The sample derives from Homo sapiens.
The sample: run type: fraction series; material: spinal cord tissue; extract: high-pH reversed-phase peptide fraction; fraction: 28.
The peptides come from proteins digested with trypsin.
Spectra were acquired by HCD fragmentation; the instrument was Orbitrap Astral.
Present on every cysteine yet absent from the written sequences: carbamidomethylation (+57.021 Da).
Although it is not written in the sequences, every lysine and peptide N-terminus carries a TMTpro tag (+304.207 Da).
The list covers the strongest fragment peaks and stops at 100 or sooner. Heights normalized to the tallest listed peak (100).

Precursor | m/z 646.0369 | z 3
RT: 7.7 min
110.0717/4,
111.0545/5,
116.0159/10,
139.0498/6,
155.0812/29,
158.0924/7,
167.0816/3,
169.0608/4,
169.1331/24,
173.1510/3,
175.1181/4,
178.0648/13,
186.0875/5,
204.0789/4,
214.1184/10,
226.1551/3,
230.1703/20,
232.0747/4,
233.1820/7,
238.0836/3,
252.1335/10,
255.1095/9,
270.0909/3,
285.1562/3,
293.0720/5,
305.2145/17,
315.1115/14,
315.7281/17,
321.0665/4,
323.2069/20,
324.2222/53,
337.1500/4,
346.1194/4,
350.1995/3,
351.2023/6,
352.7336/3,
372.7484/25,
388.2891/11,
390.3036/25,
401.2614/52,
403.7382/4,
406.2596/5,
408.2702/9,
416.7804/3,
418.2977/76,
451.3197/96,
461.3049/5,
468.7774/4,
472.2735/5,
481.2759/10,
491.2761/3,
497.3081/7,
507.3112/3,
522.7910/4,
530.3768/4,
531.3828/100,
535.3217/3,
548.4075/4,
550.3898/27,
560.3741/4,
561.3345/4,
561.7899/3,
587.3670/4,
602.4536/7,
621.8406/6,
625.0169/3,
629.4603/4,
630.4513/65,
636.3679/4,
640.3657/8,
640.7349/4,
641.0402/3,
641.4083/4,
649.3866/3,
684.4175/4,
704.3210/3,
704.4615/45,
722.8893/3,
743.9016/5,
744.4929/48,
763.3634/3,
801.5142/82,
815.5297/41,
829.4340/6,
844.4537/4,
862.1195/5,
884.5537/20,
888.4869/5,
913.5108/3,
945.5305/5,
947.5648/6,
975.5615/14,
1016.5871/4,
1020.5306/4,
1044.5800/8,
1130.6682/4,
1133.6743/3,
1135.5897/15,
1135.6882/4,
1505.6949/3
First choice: ILVNACCPGPVK (0.99)
Mass error: -2.2 ppm
Share of listed intensity explained: 69%
Cleavages seen: 11 of 11
Neutral mass: 1935.089 Da
Order not shown by the fragments: none
Explained peaks:
| m/z | ion |
|---|---|
| 451.3197 | y1 |
| 550.3898 | y2 |
| 324.2222 | y3^2 |
| 704.4615 | y4 |
| 352.7336 | y4^2 |
| 801.5142 | y5 |
| 401.2614 | y5^2 |
| 481.2759 | y6^2 |
| 418.2977 | b1 |
| 531.3828 | b2 |
| 630.4513 | b3 |
| 744.4929 | b4 |
| 815.5297 | b5 |
| 975.5615 | b6 |
| 1135.5897 | b7 |
| 390.3036 | a1 |
| 602.4536 | a3 |
| 947.5648 | a6 |
| 640.3657 | p-17^3 |
| 155.0812 | internal-PG |
| 158.0924 | internal-NA-28 |
| 186.0875 | internal-NA |
| 204.0789 | internal-AC-28 |
| 214.1184 | internal-VN |
| 232.0747 | internal-AC |
| 252.1335 | internal-PGP |
| 285.1562 | internal-VNA |
| 293.0720 | internal-CC-28 |
| 315.1115 | internal-CPG |
| 321.0665 | internal-CC |
| 346.1194 | internal-NAC |
| 351.2023 | internal-PGPV |
| 305.2145 | intact tag |